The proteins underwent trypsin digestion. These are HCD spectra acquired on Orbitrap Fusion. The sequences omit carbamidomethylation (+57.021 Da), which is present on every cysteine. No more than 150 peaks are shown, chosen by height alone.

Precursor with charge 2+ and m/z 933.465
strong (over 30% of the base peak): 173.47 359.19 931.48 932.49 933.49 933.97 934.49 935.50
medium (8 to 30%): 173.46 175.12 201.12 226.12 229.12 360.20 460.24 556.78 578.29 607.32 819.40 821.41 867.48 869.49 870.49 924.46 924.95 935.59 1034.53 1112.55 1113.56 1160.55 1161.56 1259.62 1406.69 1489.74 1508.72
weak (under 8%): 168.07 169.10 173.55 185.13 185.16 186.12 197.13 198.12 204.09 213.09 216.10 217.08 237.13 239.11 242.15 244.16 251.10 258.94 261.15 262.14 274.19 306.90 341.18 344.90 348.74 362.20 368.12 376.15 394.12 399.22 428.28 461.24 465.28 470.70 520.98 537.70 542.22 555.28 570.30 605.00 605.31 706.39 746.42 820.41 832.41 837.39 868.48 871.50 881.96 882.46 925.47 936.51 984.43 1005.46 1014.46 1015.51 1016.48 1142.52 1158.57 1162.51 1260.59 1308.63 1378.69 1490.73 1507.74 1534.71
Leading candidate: EVLGAHVEQAGSEVTPDK
Confidence in the match: high
Other possibilities: n/a
Modified residues: none
Chemical formula: C79H128N22O30
Explained intensity: 23%
Cleavages seen: 8 of 17
Annotated peaks: 201.12 a2 | 216.10 int. AGS | 229.12 b2 | 242.15 int. LGA | 262.14 y2 | 341.18 y3-18 | 359.19 y3 | 360.20 y3 isotope | 399.22 b4 | 460.24 y4 | 461.24 y4 isotope | 607.32 b6 | 706.39 b7 | 819.40 y16^2+ | 832.41 y8 | 924.46 prec-18^2+ | 924.95 prec-18^2+ isotope | 1014.46 y10-17 | 1034.53 b10 | 1142.52 y11-18 | 1160.55 y11 | 1161.56 y11 isotope | 1259.62 y12 | 1378.69 a14 | 1406.69 b14 | 1489.74 b15-18 | 1490.73 b15-18 isotope | 1507.74 b15